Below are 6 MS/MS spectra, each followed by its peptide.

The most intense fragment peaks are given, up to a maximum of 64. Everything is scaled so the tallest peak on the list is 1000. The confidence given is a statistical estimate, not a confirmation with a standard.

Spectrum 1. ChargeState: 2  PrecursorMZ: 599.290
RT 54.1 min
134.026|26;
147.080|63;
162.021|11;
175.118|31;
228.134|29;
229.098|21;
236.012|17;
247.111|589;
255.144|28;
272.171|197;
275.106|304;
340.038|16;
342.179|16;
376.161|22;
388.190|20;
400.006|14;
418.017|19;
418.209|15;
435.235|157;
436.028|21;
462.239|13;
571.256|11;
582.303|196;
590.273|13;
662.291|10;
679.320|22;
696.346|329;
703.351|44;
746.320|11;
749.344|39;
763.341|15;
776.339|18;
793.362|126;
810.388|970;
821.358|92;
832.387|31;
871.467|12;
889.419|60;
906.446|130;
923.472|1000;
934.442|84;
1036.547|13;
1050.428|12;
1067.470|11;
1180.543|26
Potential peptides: {"C[+58.0055]LLNNFYPR": 0.90}
Assigned peaks:
- 134.026: a1
- 175.118: y1
- 228.134: int. LN
- 247.111: a2
- 255.144: y2-NH3
- 272.171: y2
- 275.106: b2
- 342.179: int. LNN
- 376.161: int. NNF
- 388.190: b3
- 418.209: y3-NH3
- 435.235: y3
- 462.239: y7 2+
- 582.303: y4
- 679.320: y5-NH3
- 696.346: y5
- 746.320: b6-NH3
- 763.341: b6
- 793.362: y6-NH3
- 810.388: y6
- 906.446: y7-NH3
- 923.472: y7
- 1036.547: y8

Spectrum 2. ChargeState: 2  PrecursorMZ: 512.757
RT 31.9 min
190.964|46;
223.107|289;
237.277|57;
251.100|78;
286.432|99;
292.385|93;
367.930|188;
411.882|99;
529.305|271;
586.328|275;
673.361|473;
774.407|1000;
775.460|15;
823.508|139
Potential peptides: {"SYTSGPGSRI": 0.90}
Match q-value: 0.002
Organism: Homo sapiens
Assigned peaks:
- 223.107: a2
- 251.100: b2
- 529.305: y5
- 586.328: y6
- 673.361: y7
- 774.407: y8

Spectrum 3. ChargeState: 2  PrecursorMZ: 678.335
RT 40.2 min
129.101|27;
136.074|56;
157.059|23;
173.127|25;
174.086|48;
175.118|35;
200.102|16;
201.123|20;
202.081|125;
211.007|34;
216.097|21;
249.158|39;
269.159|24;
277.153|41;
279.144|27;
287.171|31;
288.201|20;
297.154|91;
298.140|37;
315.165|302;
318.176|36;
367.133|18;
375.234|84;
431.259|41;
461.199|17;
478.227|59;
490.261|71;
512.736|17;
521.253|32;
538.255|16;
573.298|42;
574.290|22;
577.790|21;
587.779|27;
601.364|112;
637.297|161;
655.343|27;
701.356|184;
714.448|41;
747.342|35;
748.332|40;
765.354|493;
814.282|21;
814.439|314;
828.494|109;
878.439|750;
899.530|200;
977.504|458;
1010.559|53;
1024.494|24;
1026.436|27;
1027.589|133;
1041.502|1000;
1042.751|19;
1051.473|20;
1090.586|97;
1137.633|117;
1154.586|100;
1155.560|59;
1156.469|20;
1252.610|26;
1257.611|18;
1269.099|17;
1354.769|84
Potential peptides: {"NSLYLQM(ox)N(deam)SLR": 0.99}
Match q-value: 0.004
Assigned peaks:
- 136.074: imm Y
- 173.127: int. SL-CO
- 174.086: a2
- 175.118: y1
- 201.123: int. SL
- 202.081: b2
- 249.158: int. LY-CO
- 277.153: int. LY
- 287.171: a3
- 288.201: y2
- 297.154: b3-H2O
- 298.140: b3-NH3
- 315.165: b3
- 375.234: y3
- 461.199: b4-NH3
- 478.227: b4
- 490.261: y4
- 512.736: y8-NH3 2+
- 521.253: y8 2+
- 573.298: b5-H2O
- 574.290: b5-NH3
- 577.790: y9 2+
- 637.297: y5
- 701.356: b6-H2O
- 747.342: y6-H2O
- 748.332: y6-NH3
- 765.354: y6
- 814.439: y7-CH4SO
- 878.439: y7
- 977.504: y8-CH4SO
- 1041.502: y8
- 1090.586: y9-CH4SO
- 1154.586: y9

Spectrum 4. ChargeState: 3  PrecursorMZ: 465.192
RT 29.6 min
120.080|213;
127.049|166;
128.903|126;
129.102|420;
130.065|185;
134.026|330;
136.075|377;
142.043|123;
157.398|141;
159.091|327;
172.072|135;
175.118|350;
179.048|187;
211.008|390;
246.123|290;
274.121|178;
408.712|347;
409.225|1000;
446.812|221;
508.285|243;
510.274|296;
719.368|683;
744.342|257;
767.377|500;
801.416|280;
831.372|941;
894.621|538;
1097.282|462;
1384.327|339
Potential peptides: {"C[+58.0055]QSWSSM[+15.9949]TPHR": 0.90}
Assigned peaks:
- 134.026: a1
- 159.091: imm W
- 175.118: y1
- 409.225: y3
- 510.274: y4
- 744.342: y6
- 767.377: y7-CH4SO
- 831.372: y7

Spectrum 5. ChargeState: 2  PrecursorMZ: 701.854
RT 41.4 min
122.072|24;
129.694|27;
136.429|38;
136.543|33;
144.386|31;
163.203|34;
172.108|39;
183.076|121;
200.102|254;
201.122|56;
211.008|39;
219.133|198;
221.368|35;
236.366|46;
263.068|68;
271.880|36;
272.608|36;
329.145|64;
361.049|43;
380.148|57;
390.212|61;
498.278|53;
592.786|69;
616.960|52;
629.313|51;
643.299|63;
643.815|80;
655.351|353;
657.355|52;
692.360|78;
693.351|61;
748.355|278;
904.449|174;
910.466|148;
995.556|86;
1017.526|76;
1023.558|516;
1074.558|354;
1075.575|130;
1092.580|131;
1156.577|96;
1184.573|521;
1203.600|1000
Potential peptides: {"AQEGLRPGTLC[+58.0055]TV": 0.90}
Organism: Homo sapiens
Assigned peaks:
- 172.108: a2
- 183.076: b2-NH3
- 200.102: b2
- 201.122: y2-H2O
- 219.133: y2
- 263.068: int. C[+58.0055]T
- 329.145: b3
- 380.148: y3
- 592.786: b11 2+
- 655.351: b6
- 693.351: prec-NH3 2+
- 748.355: y7
- 904.449: y8
- 910.466: b9
- 995.556: a10
- 1017.526: y9
- 1023.558: b10
- 1074.558: y10
- 1156.577: a11
- 1184.573: b11
- 1203.600: y11

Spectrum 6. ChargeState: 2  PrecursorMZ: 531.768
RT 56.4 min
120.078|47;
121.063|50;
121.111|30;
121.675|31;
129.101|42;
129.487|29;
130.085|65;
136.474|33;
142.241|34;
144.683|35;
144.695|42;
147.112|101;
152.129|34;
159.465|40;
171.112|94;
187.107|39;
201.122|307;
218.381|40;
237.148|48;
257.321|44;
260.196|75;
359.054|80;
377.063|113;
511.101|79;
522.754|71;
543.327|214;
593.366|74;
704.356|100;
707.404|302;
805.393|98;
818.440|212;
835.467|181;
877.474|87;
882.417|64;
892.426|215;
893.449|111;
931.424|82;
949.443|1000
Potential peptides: {"IGSTC[+58.0055]PWLK": 0.90}
Organism: Homo sapiens
Assigned peaks:
- 129.101: y1-H2O
- 130.085: y1-NH3
- 147.112: y1
- 171.112: b2
- 260.196: y2
- 522.754: prec-H2O 2+
- 543.327: y4
- 805.393: y6
- 892.426: y7
- 931.424: y8-H2O
- 949.443: y8

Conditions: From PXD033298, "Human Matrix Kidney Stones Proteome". The sample was prepared from Homo sapiens. Protease: trypsin. Measured on Orbitrap Fusion.